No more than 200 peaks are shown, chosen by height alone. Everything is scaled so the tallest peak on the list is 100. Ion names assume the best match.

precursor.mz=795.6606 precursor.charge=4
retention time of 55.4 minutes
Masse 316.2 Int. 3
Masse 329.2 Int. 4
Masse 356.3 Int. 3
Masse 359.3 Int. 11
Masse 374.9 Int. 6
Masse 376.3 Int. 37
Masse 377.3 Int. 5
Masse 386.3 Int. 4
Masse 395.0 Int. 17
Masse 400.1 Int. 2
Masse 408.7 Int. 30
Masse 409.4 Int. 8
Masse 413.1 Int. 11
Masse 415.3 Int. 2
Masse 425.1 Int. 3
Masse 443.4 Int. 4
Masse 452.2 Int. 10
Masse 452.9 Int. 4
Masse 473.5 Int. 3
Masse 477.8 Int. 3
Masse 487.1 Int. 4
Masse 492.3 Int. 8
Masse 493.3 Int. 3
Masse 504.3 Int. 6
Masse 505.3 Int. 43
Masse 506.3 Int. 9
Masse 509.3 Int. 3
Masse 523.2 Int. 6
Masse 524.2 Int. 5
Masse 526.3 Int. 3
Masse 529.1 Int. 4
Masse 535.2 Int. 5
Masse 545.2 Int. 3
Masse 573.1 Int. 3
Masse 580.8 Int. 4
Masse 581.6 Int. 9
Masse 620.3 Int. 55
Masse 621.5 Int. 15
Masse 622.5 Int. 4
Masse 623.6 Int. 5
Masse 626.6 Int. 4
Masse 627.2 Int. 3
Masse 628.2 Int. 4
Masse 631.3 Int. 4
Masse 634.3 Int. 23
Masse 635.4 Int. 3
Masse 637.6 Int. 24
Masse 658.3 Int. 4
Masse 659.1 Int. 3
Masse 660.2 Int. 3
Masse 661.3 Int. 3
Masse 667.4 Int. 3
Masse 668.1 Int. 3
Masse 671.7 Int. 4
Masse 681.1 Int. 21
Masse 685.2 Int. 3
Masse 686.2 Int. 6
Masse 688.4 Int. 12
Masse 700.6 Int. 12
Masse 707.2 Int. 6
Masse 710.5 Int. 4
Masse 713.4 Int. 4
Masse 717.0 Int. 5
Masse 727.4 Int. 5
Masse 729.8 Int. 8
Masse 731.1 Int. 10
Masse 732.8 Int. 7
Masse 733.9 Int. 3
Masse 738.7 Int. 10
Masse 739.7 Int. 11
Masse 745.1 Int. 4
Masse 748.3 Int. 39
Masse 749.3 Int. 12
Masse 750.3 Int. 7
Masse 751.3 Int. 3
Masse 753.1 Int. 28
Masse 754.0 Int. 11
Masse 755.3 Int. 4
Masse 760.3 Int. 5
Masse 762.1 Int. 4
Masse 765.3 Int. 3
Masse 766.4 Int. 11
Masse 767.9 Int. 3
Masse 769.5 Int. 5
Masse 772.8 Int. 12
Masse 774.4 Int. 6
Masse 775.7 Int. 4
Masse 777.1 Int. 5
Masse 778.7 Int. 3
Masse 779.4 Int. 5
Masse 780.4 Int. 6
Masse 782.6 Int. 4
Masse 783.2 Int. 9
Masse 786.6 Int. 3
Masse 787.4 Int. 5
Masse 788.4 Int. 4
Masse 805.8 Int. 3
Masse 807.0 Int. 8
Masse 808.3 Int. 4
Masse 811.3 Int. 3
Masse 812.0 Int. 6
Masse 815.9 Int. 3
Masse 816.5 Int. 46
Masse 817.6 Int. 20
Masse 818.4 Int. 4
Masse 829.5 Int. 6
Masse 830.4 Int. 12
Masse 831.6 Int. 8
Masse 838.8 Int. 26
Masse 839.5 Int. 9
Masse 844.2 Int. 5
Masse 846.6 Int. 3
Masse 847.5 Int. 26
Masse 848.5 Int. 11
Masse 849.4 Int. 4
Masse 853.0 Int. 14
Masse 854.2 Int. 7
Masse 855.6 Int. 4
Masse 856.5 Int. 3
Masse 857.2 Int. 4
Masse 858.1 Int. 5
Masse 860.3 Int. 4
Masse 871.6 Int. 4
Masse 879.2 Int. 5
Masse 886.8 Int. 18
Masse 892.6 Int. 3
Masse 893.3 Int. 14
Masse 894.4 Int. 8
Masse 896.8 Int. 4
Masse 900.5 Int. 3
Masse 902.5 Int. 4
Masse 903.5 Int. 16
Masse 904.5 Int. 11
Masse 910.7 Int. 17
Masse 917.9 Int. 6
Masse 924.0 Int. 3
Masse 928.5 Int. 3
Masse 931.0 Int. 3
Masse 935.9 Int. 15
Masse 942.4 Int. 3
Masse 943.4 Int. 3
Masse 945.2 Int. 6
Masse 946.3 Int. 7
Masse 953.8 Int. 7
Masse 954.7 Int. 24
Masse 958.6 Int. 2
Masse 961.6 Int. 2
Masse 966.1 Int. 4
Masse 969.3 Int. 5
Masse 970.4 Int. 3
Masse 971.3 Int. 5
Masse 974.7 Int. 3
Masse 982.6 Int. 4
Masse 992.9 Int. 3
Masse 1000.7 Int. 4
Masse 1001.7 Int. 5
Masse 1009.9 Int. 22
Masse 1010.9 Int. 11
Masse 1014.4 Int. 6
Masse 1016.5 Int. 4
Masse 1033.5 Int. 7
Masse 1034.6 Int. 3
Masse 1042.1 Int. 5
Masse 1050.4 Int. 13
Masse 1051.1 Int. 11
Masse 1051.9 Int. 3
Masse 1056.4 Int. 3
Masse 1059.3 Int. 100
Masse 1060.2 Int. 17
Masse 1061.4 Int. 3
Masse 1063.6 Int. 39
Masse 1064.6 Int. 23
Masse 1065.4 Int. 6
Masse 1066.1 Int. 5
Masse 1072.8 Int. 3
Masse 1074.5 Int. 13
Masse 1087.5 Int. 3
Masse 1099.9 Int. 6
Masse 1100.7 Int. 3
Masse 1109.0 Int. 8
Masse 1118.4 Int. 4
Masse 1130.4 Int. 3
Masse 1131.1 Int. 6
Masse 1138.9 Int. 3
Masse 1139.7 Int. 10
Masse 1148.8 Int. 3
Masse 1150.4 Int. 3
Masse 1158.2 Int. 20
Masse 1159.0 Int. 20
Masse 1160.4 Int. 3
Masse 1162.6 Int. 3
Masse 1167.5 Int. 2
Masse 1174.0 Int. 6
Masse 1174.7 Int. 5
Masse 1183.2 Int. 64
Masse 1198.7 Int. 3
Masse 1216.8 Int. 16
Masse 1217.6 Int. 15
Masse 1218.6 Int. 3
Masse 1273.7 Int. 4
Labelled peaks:
376.3 y1
505.3 y2
634.3 y3
748.3 y4
847.5 y5
1162.6 y8
688.4 y10++
753.1 y11++
853.0 y13++
910.7 y14++
1059.3 y17++
329.2 b1
492.3 b2
620.3 b3
816.5 b5
903.5 b6
1063.6 b7
838.8 b13++
1216.8 b20++
830.4 y5-NH3
1158.2 b19-H2O++
359.3 b4++ or y1-NH3
377.3 y1 iso1
493.3 b2 iso1
506.3 y2 iso1
621.5 b3 iso1
635.4 y3 iso1
749.3 y4 iso1
817.6 b5 iso1
848.5 y5 iso1
904.5 b6 iso1
1064.6 b7 iso1
Likeliest peptide: (+229.16)-VYQPVSC(+57.02)PLSDLSENVESVVNEEK(+229.16), probability 99%
Elemental formula: C132[13C]8H225N31[15N]2O48S; Precursor mass error: +0.7 ppm; Explained intensity: 40%; Backbone bonds with an ion: 16 of 23; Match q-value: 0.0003; Taxon: Homo sapiens; Order not shown by the fragments: P4-V5, P8-S10, L12-S13, N15-V16, E17-V19

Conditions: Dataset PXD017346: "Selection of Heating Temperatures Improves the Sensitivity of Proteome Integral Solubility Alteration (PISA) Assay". Species of origin: Homo sapiens. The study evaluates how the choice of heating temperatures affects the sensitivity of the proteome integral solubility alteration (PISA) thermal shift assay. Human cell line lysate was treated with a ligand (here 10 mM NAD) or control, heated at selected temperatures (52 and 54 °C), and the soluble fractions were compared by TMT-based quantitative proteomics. The sample: material: cell line lysate. Digestion of the proteins employed trypsin. Peptides were fragmented with CID and the spectra were recorded on Orbitrap Fusion. Low-resolution MS/MS; allow 0.5 m/z on fragment masses.